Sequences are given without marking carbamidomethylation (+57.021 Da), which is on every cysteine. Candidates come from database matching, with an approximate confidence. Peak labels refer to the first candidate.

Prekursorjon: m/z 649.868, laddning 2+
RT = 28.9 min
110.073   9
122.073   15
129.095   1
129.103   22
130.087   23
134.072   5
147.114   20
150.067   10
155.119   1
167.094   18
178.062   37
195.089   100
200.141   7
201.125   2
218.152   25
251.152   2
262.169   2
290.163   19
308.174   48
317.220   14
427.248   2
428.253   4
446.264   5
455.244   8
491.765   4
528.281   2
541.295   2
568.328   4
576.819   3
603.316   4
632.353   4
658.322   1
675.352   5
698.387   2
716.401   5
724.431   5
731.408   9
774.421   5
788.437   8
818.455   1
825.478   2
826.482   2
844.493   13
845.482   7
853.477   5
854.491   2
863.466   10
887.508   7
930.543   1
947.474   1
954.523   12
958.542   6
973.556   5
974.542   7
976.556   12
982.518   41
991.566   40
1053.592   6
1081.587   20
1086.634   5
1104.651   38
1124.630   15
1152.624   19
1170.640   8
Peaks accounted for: 147.114 is y1 | 218.152 is y2 | 317.220 is y3 | 446.264 is y4 | 731.408 is y6 | 844.493 is y7 | 991.566 is y8 | 1104.651 is y9 | 195.089 is b2 | 308.174 is b3 | 455.244 is b4 | 568.328 is b5 | 724.431 is b6 | 853.477 is b7 | 982.518 is b8 | 491.765 is b8(2+) | 1081.587 is b9 | 541.295 is b9(2+) | 1152.624 is b10 | 576.819 is b10(2+) | 129.103 is y1-H2O | 130.087 is y1-NH3 | 200.141 is y2-H2O | 201.125 is y2-NH3 | 428.253 is y4-H2O | 826.482 is y7-H2O | 973.556 is y8-H2O | 974.542 is y8-NH3 | 1086.634 is y9-H2O | 290.163 is b3-H2O | 167.094 is a2 | 427.248 is a4 | 825.478 is a7 | 954.523 is a8 | 1053.592 is a9 | 1124.630 is a10 | 251.152 is HL internal | 528.281 is LREE internal | 110.073 is immonium H
Putative IDs:
  GHLFLREEVAK | 99%
Intensity explained: 78%
Taxon: Homo sapiens

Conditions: The sample originates from Homo sapiens. Enzymatic digestion was performed using trypsin. Ion dissociation was performed by HCD.